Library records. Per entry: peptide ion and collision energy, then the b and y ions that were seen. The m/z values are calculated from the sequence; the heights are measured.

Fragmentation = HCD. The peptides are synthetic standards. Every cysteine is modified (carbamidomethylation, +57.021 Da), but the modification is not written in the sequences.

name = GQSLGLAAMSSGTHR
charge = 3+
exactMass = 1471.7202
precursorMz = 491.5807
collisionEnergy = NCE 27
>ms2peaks
175.1190 <90> = y1
186.0873 <420> = b2
273.1194 <120> = b3
322.6592 <90> = y6(2+)
388.1794 <110> = y7(2+)
423.6980 <100> = y8(2+)
459.2165 <240> = y9(2+)
470.2470 <150> = y4
515.7585 <110> = y10(2+)
544.2693 <549> = y11(2+)
557.2791 <210> = y5
600.8113 <220> = y12(2+)
627.3461 <40> = b7
644.3110 <999> = y6
775.3516 <360> = y7
846.3887 <400> = y8
917.4258 <310> = y9
1087.5312 <90> = y11

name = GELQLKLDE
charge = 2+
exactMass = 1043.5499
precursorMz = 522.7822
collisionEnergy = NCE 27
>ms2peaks
148.0604 <300> = y1
187.0713 <689> = b2
263.0874 <270> = y2
300.1554 <240> = b3
373.2082 <40> = y6(2+)
376.1714 <80> = y3
428.2140 <90> = b4
429.7502 <430> = y7(2+)
449.2556 <20> = b8(2+)
504.2664 <519> = y4
541.2980 <120> = b5
617.3505 <999> = y5
669.3930 <20> = b6
745.4091 <589> = y6
782.4771 <190> = b7
858.4931 <480> = y7
897.5040 <190> = b8

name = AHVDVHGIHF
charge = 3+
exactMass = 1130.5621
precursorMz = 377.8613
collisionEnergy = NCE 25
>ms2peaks
166.0863 <583> = y1
209.1033 <881> = b2
303.1452 <345> = y2
305.6584 <583> = y5(2+)
308.1717 <369> = b3
330.1666 <131> = b6(2+)
355.1927 <999> = y6(2+)
358.6774 <190> = b7(2+)
412.7061 <202> = y7(2+)
415.2194 <71> = b8(2+)
416.2292 <36> = y3
423.1987 <666> = b4
462.2403 <749> = y8(2+)
473.2507 <595> = y4
483.7488 <226> = b9(2+)
522.2671 <297> = b5
530.7698 <167> = y9(2+)
610.3096 <226> = y5
659.3260 <59> = b6
709.3780 <59> = y6
716.3475 <95> = b7
824.4050 <83> = y7
829.4315 <178> = b8

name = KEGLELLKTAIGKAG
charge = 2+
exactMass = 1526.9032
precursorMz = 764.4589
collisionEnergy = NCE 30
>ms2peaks
147.0764 <10> = y2
258.1448 <80> = b2
275.1714 <140> = y3
315.1663 <30> = b3
332.1928 <330> = y4
428.2504 <60> = b4
445.2769 <60> = y5
516.3140 <70> = y6
542.3240 <60> = b10(2+)
557.2930 <110> = b5
598.8661 <70> = b11(2+)
617.3617 <100> = y7
627.3768 <30> = b12(2+)
635.8901 <120> = y13(2+)
670.3770 <140> = b6
691.4243 <999> = b13(2+)
700.4114 <150> = y14(2+)
726.9429 <649> = b14(2+)
745.4567 <150> = y8
783.4611 <220> = b7
858.5407 <110> = y9
911.5560 <80> = b8
971.6248 <80> = y10
1012.6037 <50> = b9
1083.6409 <110> = b10
1100.6674 <100> = y11
1196.7249 <190> = b11
1213.7515 <20> = y12
1253.7463 <100> = b12
1270.7729 <100> = y13
1399.8156 <60> = y14

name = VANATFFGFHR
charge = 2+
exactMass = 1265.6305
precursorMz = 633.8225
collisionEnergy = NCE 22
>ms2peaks
171.1128 <160> = b2
175.1190 <140> = y1
285.1557 <260> = b3
312.1779 <70> = y2
356.1928 <260> = b4
457.2405 <150> = b5
459.2463 <80> = y3
491.7483 <80> = y8(2+)
516.2678 <340> = y4
548.7698 <999> = y9(2+)
584.2883 <519> = y10(2+)
604.3090 <50> = b6
663.3362 <470> = y5
751.3774 <40> = b7
810.4045 <639> = y6
911.4523 <829> = y7
982.4894 <290> = y8
1092.5261 <70> = b10
1096.5323 <260> = y9

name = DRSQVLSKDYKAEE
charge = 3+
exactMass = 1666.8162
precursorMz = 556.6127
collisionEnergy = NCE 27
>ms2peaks
148.0604 <300> = y1
244.1166 <60> = b4(2+)
272.1353 <30> = b2
277.1030 <80> = y2
293.6508 <100> = b5(2+)
348.1401 <80> = y3
350.1928 <80> = b6(2+)
393.7089 <90> = b7(2+)
441.7138 <190> = y7(2+)
457.7563 <20> = b8(2+)
476.2351 <110> = y4
485.2298 <270> = y8(2+)
487.2259 <390> = b4
515.2698 <400> = b9(2+)
541.7719 <120> = y9(2+)
586.2944 <999> = b5
591.3060 <20> = y10(2+)
596.8015 <200> = b10(2+)
639.2985 <210> = y5
660.8489 <380> = b11(2+)
696.3675 <400> = b12(2+)
698.8514 <40> = y12(2+)
699.3784 <470> = b6
754.3254 <370> = y6
760.8888 <220> = b13(2+)
786.4105 <270> = b7
882.4203 <150> = y7
914.5054 <20> = b8
969.4524 <330> = y8
1082.5364 <40> = y9

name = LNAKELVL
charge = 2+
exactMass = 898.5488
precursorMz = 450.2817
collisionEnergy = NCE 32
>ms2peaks
132.1019 <999> = y1
228.1343 <390> = b2
231.1703 <170> = y2
299.1714 <160> = b3
427.2664 <70> = b4
556.3090 <529> = b5
601.3920 <100> = y5
669.3930 <909> = b6
672.4291 <170> = y6
768.4614 <220> = b7
786.4720 <150> = y7

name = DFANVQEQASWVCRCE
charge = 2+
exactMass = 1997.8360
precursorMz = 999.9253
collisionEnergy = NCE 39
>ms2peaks
148.0604 <40> = y1
263.1026 <999> = b2
308.0911 <190> = y2
334.1397 <480> = b3
448.1827 <240> = b4
464.1922 <200> = y3
547.2511 <260> = b5
624.2228 <470> = y4
723.2913 <340> = y5
909.3705 <220> = y6
996.4026 <340> = y7
1067.4397 <340> = y8
1195.4983 <250> = y9
1324.5409 <170> = y10
1452.5995 <90> = y11

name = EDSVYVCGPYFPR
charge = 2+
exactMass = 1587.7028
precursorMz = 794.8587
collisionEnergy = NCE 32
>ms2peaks
175.1190 <50> = y1
245.0768 <130> = b2
272.1717 <260> = y2
332.1089 <210> = b3
419.2401 <80> = y3
431.1772 <90> = b4
448.7078 <30> = y7(2+)
582.3035 <20> = y4
594.2406 <50> = b5
679.3562 <170> = y5
693.3090 <20> = b6
736.3777 <460> = y6
896.4083 <999> = y7
995.4767 <669> = y8
1158.5400 <849> = y9
1257.6085 <70> = y10
1344.6405 <50> = y11

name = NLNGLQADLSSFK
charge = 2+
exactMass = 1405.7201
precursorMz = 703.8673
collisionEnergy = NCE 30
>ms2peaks
147.1128 <440> = y1
228.1343 <929> = b2
294.1812 <240> = y2
342.1772 <160> = b3
381.2133 <260> = y3
399.1987 <250> = b4
468.2453 <350> = y4
581.3293 <290> = y5
640.3413 <50> = b6
646.8459 <70> = y12(2+)
696.3563 <400> = y6
767.3934 <929> = y7
895.4520 <889> = y8
1008.5360 <290> = y9
1065.5575 <769> = y10
1179.6005 <999> = y11

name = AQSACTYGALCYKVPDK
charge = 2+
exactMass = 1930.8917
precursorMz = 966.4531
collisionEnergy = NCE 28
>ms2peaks
147.1128 <102> = y1
200.1030 <256> = b2
262.1397 <77> = y2
287.1350 <128> = b3
358.1721 <51> = b4
359.1925 <999> = y3
458.2609 <179> = y4
586.3559 <77> = y5
619.2504 <51> = b6
749.4192 <77> = y6
787.8707 <102> = y13(2+)
823.3893 <77> = y14(2+)
866.9053 <128> = y15(2+)
909.4499 <128> = y7
1022.5339 <154> = y8
1093.5710 <77> = y9
1150.5925 <282> = y10
1313.6559 <154> = y11
1414.7035 <179> = y12
1474.6454 <51> = b13
1573.7137 <282> = b14
1574.7341 <307> = y13
1645.7712 <51> = y14
1732.8033 <77> = y15

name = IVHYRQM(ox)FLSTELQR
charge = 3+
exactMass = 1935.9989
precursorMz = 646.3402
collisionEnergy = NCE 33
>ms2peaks
175.1190 <160> = y1
213.1598 <90> = b2
303.1775 <20> = y2
350.2187 <160> = b3
399.2245 <40> = b6(2+)
416.2616 <140> = y3
472.7422 <130> = b7(2+)
545.3042 <100> = y4
546.2764 <130> = b8(2+)
602.8184 <20> = b9(2+)
646.3519 <999> = y5
712.8694 <90> = y11(2+)
733.3839 <609> = y6
761.3796 <60> = b12(2+)
794.4011 <519> = y12(2+)
846.4680 <170> = y7
862.9305 <579> = y13(2+)
912.4647 <90> = y14(2+)
944.4771 <40> = b7
993.5364 <120> = y8
1204.6295 <20> = b9